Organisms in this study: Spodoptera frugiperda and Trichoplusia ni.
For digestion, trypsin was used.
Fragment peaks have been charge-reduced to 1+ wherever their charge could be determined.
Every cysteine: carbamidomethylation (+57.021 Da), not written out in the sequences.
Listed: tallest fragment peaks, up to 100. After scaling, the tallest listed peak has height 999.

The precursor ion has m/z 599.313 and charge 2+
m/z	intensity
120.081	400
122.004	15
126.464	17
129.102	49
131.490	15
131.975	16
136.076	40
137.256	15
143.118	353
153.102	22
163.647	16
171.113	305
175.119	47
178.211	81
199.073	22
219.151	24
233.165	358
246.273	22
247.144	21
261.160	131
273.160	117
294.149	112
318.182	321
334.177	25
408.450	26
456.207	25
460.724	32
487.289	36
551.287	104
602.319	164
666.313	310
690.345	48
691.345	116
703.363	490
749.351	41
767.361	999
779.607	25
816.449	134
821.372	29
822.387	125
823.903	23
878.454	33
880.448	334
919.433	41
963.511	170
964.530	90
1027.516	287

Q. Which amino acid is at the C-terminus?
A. The residue is lysine (K).

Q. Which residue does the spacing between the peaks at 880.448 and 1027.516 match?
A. Between the peaks lies a gap of 147.068, matching phenylalanine (F), for which the residue mass is 147.068.

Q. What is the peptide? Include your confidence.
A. AVFITN[Deamidated]GSIM[Oxidation]K (confidence 0.99)

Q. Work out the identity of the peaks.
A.
767.36  y7
703.36  y7-64
120.08  immonium F
233.17  internal FI-28
143.12  a2
880.45  y8
318.18  b3
666.31  y6
171.11  b2
1027.52  y9
963.51  y9-64
602.32  y6-64
816.45  y8-64
261.16  internal FI
294.15  y2
551.29  y5
129.10  y1-18
749.35  y7-18
487.29  y5-64
219.15  internal VF-28
153.10  b2-18
247.14  internal VF

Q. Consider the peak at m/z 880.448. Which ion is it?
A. The peak at m/z 880.448 is y8: the last 8 residues (ITNGSIMK), charge 1+.